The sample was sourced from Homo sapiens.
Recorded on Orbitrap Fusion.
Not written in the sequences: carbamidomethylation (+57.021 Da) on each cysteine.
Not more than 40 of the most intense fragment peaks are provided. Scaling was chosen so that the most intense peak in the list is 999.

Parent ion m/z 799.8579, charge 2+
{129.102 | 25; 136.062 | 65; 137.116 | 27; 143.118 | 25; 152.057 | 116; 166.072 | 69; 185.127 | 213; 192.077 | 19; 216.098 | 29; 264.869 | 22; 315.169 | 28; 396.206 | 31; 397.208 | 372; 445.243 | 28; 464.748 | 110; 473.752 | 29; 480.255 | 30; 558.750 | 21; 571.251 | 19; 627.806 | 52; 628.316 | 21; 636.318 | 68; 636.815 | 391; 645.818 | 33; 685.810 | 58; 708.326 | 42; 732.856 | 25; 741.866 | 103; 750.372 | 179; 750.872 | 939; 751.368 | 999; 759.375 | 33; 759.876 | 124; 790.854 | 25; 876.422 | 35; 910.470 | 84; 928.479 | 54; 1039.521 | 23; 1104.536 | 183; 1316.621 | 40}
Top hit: none found